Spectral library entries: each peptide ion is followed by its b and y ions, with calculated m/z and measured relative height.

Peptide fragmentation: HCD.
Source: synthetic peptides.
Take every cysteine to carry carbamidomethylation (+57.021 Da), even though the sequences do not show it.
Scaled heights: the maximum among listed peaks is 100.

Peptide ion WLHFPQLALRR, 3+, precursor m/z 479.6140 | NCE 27
175.119 4 y1
300.171 5 b2
427.272 24 y7²⁺
437.230 10 b3
500.806 41 y8²⁺
515.341 1 y4
569.336 100 y9²⁺
584.298 1 b4
625.878 20 y10²⁺
853.537 5 y7

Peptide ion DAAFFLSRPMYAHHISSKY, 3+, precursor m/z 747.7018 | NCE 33
182.081 22 y1
187.071 100 b2
258.108 69 b3
310.176 13 y2
367.695 3 y6²⁺
397.208 7 y3
405.177 10 b4
436.225 3 y7²⁺
484.240 20 y4
597.324 10 y5
665.329 2 b6
734.383 12 y6
754.361 3 b13²⁺
788.888 10 y13²⁺
822.891 4 b14²⁺
845.430 14 y14²⁺
871.442 4 y7
908.462 2 b8
918.964 28 y15²⁺
942.479 2 y8
992.499 18 y16²⁺
1028.017 8 y17²⁺
1030.512 2 b18²⁺
1105.542 3 y9
1333.636 2 y11
1370.656 2 b12
1507.715 2 b13

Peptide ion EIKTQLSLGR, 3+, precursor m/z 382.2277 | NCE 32
175.119 20 y1
232.140 40 y2
345.224 47 y3
432.257 100 y4
451.775 3 y8²⁺
545.341 17 y5
600.335 2 b5
673.399 3 y6
774.447 6 y7

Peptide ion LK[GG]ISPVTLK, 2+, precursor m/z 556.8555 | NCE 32
147.113 15 y1
260.197 9 y2
327.203 3 b5²⁺
356.229 23 b2
361.245 15 y3
427.261 3 b7²⁺
460.313 2 y4
469.313 10 b3
500.313 23 y8²⁺
556.345 9 b4
644.398 49 y6
653.398 1 b5
752.466 6 b6
757.482 100 y7
853.514 8 b7
966.598 3 b8
999.620 9 y8

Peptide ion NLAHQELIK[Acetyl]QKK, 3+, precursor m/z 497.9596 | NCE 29
147.113 5 y1
228.134 12 b2
275.208 4 y2
287.190 2 y4²⁺
299.171 5 b3
343.732 3 y5²⁺
347.169 3 b6²⁺
400.274 4 y6²⁺
403.266 3 y3
528.824 5 y8²⁺
573.372 19 y4
597.354 34 y9²⁺
632.872 100 y10²⁺
686.456 12 y5
689.414 16 y11²⁺
693.331 7 b6
799.540 5 y6
806.416 8 b7
919.500 2 b8
928.583 6 y7
1056.641 9 y8

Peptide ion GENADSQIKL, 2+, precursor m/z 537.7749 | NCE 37
132.102 9 y1
187.071 72 b2
260.197 100 y2
301.114 37 b3
372.151 6 b4
373.281 23 y3
487.178 2 b5
501.340 4 y4
574.210 3 b6
588.372 29 y5
703.398 27 y6
774.436 15 y7
888.479 18 y8

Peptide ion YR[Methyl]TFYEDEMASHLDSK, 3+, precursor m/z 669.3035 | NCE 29
147.113 9 y1
234.145 94 y2
300.161 3 y5²⁺
343.677 5 y6²⁺
349.172 12 y3
379.196 11 y7²⁺
444.716 17 y8²⁺
462.256 13 y4
495.222 18 b7²⁺
509.237 11 y9²⁺
559.743 18 b8²⁺
566.751 4 y10²⁺
582.303 19 b4
599.315 18 y5
686.347 45 y6
745.367 32 b5
757.384 64 y7
772.827 11 b12²⁺
829.369 4 b13²⁺
874.409 22 b6
886.883 100 b14²⁺
888.424 40 y8
989.436 54 b7
1017.467 5 y9
1118.479 64 b8
1132.494 10 y10
1249.519 11 b9
1320.557 9 b10
1407.589 10 b11

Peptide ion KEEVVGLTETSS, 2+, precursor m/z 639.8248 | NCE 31
106.050 17 y1
193.082 80 y2
258.145 15 b2
294.130 30 y3
428.742 11 b8²⁺
486.256 41 b4
585.324 69 b5
642.346 26 b6
755.430 100 b7
793.394 13 y8
856.477 47 b8
985.520 77 b9
1086.568 27 b10

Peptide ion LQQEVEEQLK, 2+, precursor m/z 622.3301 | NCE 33
147.113 24 y1
242.150 69 b2
260.197 22 y2
370.208 10 b3
388.255 22 y3
517.298 41 y4
646.341 70 y5
745.409 57 y6
874.452 60 y7
1002.510 100 y8

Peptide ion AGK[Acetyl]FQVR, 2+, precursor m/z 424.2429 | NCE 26
129.066 6 b2
175.119 11 y1
274.187 14 y2
299.171 41 b3
360.214 30 y5²⁺
388.724 12 y6²⁺
402.246 29 y3
446.240 3 b4
549.314 100 y4
574.298 1 b5
719.420 14 y5
776.441 12 y6

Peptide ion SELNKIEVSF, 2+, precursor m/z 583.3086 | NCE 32
166.086 100 y1
217.082 60 b2
253.118 71 y2
330.166 12 b3
352.187 7 y3
444.209 11 b4
572.304 10 b5
685.388 17 b6
722.408 8 y6
814.430 48 b7
836.451 11 y7
913.499 25 b8
949.535 17 y8

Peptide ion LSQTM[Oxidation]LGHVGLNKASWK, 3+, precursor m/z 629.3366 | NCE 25
147.113 5 y1
201.123 37 b2
329.182 4 b3
333.192 3 y2
367.203 1 y6²⁺
420.224 3 y3
430.230 5 b4
442.718 3 b8²⁺
452.256 4 y8²⁺
491.261 4 y4
492.253 2 b9²⁺
501.790 8 y9²⁺
520.763 1 b10²⁺
570.320 7 y10²⁺
577.265 4 b5
598.830 26 y11²⁺
619.356 3 y5
655.372 21 y12²⁺
690.349 2 b6
728.890 33 y13²⁺
733.399 4 y6
777.409 1 b15²⁺
779.414 96 y14²⁺
843.443 74 y15²⁺
846.483 2 y7
870.448 5 b16²⁺
884.429 2 b8
886.959 100 y16²⁺
903.505 11 y8
1002.573 4 y9
1196.653 1 y11

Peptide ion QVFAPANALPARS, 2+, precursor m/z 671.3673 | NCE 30
106.050 4 y1
228.134 39 b2
375.203 23 b3
430.241 26 y4
446.240 10 b4
448.751 20 y9²⁺
484.270 6 y10²⁺
543.325 6 y5
614.362 13 y6
618.846 4 b12²⁺
728.405 10 y7
799.442 7 y8
896.495 100 y9
967.532 21 y10
1114.600 49 y11